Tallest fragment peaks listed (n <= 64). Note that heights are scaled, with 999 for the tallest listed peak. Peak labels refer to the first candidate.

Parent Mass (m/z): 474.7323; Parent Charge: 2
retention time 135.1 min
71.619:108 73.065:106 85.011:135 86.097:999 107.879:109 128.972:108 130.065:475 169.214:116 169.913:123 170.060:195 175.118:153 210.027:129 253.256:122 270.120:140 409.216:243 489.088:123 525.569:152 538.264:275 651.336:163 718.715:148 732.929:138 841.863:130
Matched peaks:
175.12  y1
409.22  y3
538.26  y4
651.34  y5
270.12  a2
86.10  imm L/I
Peptide call: [-17.0265]-QWLESFR (almost certain, 99%)
Modified residues: cyclisation to pyroglutamate on the N-terminus | Elemental formula: C45H61N11O12 | Calculated monoisotopic mass: 947.4501 Da | Error: -0.1 ppm | Explained intensity: 45% | Cleavages seen: 4 of 6 | Observed mass: 947.450 Da | Stretches of unproven order: Q1-W2, S5-F6

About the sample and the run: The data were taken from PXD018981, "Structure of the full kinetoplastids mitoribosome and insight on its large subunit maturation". Organisms in this study: Leishmania tarentolae and Trypanosoma cruzi cruzi. The digesting enzyme was trypsin. MS instrument: Q Exactive.